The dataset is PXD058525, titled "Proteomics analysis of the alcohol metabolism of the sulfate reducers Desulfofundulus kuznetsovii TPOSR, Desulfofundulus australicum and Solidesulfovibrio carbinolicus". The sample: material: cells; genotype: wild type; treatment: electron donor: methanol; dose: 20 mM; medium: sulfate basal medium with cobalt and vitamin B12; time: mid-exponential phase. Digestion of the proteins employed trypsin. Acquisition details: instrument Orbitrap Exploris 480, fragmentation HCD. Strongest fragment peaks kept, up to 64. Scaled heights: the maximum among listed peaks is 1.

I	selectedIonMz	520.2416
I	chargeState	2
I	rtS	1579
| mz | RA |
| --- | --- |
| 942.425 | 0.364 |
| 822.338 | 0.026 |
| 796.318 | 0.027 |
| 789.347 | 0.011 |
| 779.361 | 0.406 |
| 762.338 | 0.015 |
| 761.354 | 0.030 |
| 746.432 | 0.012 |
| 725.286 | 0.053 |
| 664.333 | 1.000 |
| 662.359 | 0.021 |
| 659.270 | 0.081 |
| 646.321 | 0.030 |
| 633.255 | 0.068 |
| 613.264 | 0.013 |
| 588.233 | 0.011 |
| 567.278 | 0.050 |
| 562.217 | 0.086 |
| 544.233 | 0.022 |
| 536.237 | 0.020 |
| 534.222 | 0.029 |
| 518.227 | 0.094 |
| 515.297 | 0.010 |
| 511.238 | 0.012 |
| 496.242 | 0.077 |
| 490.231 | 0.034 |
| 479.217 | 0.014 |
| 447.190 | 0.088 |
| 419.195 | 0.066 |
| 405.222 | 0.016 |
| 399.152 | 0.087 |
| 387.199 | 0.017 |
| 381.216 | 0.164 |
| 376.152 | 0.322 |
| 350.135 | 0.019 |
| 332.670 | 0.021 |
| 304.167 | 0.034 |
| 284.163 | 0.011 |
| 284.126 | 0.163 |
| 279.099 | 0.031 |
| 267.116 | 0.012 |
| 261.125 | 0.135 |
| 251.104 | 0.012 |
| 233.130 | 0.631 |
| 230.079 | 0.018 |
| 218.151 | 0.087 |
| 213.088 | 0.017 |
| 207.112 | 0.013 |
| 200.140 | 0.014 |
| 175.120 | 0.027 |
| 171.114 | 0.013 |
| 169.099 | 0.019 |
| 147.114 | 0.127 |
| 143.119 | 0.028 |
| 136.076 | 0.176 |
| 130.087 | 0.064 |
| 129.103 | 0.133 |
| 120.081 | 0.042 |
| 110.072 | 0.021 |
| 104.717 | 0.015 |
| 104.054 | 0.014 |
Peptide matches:
1) PYDPADYAK - 0.99
Modifications: none; Precursor mass error: +2.7 ppm; Matched intensity: 86%; Cleavages seen: 8 of 8; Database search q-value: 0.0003; From protein: Polyribonucleotide nucleotidyltransferase (pnp, A0A4V0YQN0); Position in protein: 706-714; Termini: one end was not made by the enzyme; Stretches of unproven order: none
Explained peaks: [(147.114, "y1"), (218.151, "y2"), (381.216, "y3"), (496.242, "y4"), (567.278, "y5"), (664.333, "y6"), (332.670, "y6^2"), (779.361, "y7"), (942.425, "y8"), (261.125, "b2"), (376.152, "b3"), (659.270, "b6"), (822.338, "b7"), (129.103, "y1-18"), (130.087, "y1-17"), (200.140, "y2-18"), (479.217, "y4-17"), (646.321, "y6-18"), (761.354, "y7-18"), (762.338, "y7-17"), (233.130, "a2"), (511.238, "precursor-18^2"), (169.099, "internal PA"), (213.088, "internal DP"), (251.104, "internal YD-28"), (279.099, "internal YD"), (284.126, "internal DPA"), (350.135, "internal ADY"), (399.152, "internal DPAD"), (447.190, "internal YDPA"), (518.227, "internal PADYA"), (136.076, "Y immonium")]